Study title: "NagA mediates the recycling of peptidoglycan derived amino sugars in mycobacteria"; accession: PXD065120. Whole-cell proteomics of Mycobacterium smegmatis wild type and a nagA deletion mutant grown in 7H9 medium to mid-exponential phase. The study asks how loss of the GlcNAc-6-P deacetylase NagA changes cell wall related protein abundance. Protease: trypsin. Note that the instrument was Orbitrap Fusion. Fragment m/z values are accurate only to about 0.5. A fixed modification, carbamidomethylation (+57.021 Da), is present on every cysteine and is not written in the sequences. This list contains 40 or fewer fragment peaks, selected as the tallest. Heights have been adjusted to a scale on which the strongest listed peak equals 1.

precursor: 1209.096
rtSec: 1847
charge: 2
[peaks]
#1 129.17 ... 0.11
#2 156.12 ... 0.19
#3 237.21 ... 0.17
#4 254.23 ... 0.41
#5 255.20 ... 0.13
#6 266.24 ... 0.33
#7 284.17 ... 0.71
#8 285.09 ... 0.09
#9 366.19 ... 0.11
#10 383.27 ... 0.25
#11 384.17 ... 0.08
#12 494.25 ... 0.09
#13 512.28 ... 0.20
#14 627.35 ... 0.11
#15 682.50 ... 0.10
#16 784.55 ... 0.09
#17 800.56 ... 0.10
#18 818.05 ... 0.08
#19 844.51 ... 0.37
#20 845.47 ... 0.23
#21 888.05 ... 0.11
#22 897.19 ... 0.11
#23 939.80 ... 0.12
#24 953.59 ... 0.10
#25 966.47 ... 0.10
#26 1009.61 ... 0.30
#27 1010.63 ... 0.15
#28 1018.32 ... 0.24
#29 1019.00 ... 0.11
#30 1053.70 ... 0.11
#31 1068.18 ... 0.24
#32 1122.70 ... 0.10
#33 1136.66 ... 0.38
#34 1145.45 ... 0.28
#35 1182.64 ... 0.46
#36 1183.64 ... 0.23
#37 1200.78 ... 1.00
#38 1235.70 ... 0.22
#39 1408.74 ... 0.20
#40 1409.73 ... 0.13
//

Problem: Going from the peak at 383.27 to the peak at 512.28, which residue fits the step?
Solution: Subtraction gives 129.01, which matches the residue mass of glutamate (E) (129.04).

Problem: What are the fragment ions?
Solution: 284.17: y2 +HK, 383.27: y3 +V, 512.28: y4 +E, 682.50: y6 +GI, 1009.61: y9 +PET, 1235.70: y11 +PE, 254.23: b2 +RP, 966.47: b9, 1053.70: b10 +S, 1182.64: b11 +E, 1408.74: b13 +PE, 818.05: b15^2 +PE, 897.19: b17^2 +TG, 953.59: b18^2 +I, 1018.32: b19^2 +E, 266.24: y2-H2O, 366.19: y3-NH3, 494.25: y4-H2O, 237.21: b2-NH3, 129.17: a1 or y1-H2O, 384.17: y3 isotope, 1010.63: y9 isotope, 1183.64: b11 isotope, 1409.73: b13 isotope

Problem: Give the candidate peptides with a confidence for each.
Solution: RPHIGGNAYSEPEPETGIEVHK
Reliability: firm, 99%
Could also be: nothing close

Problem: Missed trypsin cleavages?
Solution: No, none.